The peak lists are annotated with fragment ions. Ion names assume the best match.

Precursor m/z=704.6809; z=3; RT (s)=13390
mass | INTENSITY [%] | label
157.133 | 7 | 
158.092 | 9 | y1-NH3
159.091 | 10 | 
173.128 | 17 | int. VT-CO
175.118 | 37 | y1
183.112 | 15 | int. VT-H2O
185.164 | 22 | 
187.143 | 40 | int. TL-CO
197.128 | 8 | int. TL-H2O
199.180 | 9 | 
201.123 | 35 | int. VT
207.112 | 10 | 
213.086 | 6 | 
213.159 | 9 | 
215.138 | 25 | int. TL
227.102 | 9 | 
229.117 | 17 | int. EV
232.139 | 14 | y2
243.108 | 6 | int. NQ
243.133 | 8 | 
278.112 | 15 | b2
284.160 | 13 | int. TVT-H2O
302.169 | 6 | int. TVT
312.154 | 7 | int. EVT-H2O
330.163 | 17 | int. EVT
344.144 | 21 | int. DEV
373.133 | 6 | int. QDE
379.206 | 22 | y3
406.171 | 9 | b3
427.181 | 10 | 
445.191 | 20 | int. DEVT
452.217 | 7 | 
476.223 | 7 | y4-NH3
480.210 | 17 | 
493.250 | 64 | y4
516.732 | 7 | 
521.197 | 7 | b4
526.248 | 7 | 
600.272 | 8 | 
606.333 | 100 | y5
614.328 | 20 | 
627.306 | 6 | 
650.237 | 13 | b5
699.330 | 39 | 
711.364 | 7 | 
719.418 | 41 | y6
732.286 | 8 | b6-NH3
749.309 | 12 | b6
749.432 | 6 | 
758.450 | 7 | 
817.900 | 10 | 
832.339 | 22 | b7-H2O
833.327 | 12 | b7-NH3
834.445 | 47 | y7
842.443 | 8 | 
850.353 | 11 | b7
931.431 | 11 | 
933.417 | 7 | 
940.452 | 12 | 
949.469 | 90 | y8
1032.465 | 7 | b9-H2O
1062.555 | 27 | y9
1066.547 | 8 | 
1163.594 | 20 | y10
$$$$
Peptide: YNQDEVTVTLDDILNFGR, 99%
Modifications: none | Formula: C92H142N24O33 | Error: +1.8 ppm | Share of listed intensity explained: 75% | Order not fixed by the main ion series: Y1-N2

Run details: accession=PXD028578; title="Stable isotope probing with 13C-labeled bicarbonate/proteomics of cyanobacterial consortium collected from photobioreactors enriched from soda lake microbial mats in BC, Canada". The sample was obtained from Phormidium sp. OSCR. Sample details: material: cell pellet; treatment: 13C-bicarbonate (2% 13C); setting: stirred photobioreactor, 16:8 h light:dark. Cleaved with trypsin. Fragmentation was carried out by HCD, with Q Exactive as the instrument.